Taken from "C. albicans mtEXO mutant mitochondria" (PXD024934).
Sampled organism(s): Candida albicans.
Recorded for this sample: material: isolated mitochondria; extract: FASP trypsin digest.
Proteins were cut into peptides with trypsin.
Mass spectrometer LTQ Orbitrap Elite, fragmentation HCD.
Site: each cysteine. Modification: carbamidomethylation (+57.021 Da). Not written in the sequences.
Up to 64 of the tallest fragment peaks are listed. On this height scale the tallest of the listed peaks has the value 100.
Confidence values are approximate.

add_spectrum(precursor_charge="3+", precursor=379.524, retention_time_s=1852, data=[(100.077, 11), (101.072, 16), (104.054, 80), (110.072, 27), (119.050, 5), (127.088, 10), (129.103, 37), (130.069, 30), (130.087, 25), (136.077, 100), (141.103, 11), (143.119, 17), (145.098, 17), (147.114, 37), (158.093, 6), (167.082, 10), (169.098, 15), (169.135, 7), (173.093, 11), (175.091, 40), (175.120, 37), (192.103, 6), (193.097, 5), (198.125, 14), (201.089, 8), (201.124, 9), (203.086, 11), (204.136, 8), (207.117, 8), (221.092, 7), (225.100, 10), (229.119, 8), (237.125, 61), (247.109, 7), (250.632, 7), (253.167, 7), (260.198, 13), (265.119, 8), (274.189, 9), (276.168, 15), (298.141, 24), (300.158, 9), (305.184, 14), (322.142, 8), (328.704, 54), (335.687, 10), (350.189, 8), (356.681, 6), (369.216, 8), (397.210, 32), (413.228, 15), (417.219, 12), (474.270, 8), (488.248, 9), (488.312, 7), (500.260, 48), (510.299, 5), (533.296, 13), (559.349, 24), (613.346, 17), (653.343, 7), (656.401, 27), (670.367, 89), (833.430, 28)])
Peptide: MATYGLSHTR 0.65; else MATYGISHTR 0.30
The I/L forms fit the peaks equally well.
Neutral mass: 1135.550 Da
Annotated peaks (top candidate): 104.054 -> imm. M, 110.072 -> imm. H, 136.077 -> imm. Y, 145.098 -> int AT-CO, 158.093 -> y_1-NH3, 173.093 -> int AT, 175.091 -> a_2, 175.120 -> y_1, 193.097 -> int YG-CO, 201.124 -> int LS, 203.086 -> b_2, 207.117 -> y_3++, 221.092 -> int YG, 225.100 -> int SH, 237.125 -> int TY-CO, 247.109 -> int TY-H2O, 250.632 -> y_4++, 265.119 -> int TY, 276.168 -> y_2, 322.142 -> int TYG, 335.687 -> y_6++, 413.228 -> y_3, 417.219 -> y_7++, 500.260 -> y_4, 613.346 -> y_5, 653.343 -> y_6-NH3, 670.367 -> y_6, 833.430 -> y_7